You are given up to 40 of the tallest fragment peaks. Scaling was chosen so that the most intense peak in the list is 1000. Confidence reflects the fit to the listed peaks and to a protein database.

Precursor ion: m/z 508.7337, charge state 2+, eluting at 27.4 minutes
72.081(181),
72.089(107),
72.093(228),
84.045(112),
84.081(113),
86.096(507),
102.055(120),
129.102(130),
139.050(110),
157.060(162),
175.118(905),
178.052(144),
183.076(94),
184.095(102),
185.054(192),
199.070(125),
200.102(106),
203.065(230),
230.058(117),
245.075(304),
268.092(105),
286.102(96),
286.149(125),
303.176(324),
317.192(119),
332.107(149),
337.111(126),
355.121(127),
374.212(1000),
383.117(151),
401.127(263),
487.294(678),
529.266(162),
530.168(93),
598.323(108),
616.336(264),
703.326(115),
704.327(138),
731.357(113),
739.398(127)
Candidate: (-17.03)-QSSDELAQR, probability 99%
Calculated mass: 1015.4571 Da | Matched intensity: 72% | Bonds covered: 7 of 8 | Protein's organism: Nitrospira moscoviensis | Measured neutral mass: 1015.453 Da
Ion assignments:
72.081(181) <n/a>,
72.089(107) <n/a>,
72.093(228) <n/a>,
84.045(112) <a1>,
84.081(113) <n/a>,
86.096(507) <immonium L/I>,
102.055(120) <immonium E>,
129.102(130) <n/a>,
139.050(110) <n/a>,
157.060(162) <n/a>,
175.118(905) <y1>,
178.052(144) <n/a>,
183.076(94) <n/a>,
184.095(102) <n/a>,
185.054(192) <int(SD-H2O)>,
199.070(125) <b2>,
200.102(106) <int(AQ)>,
203.065(230) <int(SD)>,
230.058(117) <n/a>,
245.075(304) <int(DE)>,
268.092(105) <b3-H2O>,
286.102(96) <b3>,
286.149(125) <y2-NH3>,
303.176(324) <y2>,
317.192(119) <n/a>,
332.107(149) <int(SDE)>,
337.111(126) <n/a>,
355.121(127) <n/a>,
374.212(1000) <y3>,
383.117(151) <b4-H2O>,
401.127(263) <b4>,
487.294(678) <y4>,
529.266(162) <n/a>,
530.168(93) <b5>,
598.323(108) <y5-H2O>,
616.336(264) <y5>,
703.326(115) <n/a>,
704.327(138) <n/a>,
731.357(113) <y6>,
739.398(127) <n/a>

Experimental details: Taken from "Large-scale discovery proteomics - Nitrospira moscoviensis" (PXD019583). The sample was taken from Nitrospira moscoviensis. Experimental condition: run type: fraction series; strain: M-1; genome: NZ_CP011801.1; material: cells; medium: NOB mineral salts medium with nitrite; setting: membrane bioreactor, steady state; extract: soluble protein fraction, high pH reversed-phase fractionated; fraction: high pH fraction 1. Proteolytic enzyme: trypsin. MS/MS acquired on Q Exactive.